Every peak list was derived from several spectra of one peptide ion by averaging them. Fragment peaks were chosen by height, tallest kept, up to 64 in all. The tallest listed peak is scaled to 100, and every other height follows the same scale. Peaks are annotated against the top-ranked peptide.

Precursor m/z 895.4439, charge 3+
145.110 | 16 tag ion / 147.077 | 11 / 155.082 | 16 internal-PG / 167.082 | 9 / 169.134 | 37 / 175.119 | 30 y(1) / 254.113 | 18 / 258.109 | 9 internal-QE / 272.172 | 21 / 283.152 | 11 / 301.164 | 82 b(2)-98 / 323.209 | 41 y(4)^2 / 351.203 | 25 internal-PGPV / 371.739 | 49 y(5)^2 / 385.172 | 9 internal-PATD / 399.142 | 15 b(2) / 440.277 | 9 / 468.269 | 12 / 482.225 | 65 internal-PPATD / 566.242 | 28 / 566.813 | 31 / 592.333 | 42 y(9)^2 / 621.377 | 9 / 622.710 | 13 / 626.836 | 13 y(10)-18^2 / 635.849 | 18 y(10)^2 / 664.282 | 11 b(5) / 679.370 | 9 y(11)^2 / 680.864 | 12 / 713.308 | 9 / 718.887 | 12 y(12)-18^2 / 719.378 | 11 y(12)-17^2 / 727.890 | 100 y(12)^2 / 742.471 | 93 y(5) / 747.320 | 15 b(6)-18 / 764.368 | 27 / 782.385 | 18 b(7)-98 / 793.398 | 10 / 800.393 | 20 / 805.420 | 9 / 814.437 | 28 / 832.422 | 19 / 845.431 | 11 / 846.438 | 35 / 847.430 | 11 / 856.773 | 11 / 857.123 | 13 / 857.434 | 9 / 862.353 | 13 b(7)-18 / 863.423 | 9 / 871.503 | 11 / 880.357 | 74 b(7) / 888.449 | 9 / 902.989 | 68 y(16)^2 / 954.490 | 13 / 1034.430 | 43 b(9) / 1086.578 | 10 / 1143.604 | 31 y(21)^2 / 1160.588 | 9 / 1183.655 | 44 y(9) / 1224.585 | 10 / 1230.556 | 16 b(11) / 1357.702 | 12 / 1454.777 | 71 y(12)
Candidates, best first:
1. [iTRAQ4plex]-SS[Phospho]PPATDPGPVPSSPSQEPPTK[iTRAQ4plex]R [75%]
2. [iTRAQ4plex]-S[Phospho]SPPATDPGPVPSSPSQEPPTK[iTRAQ4plex]R [25%]
Too few site-determining ions to place the modification firmly.
Source protein: UBX domain-containing protein 1 (Ubxn1, Q922Y1)

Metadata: The biological material was derived from Mus musculus. How were the ions fragmented? By HCD.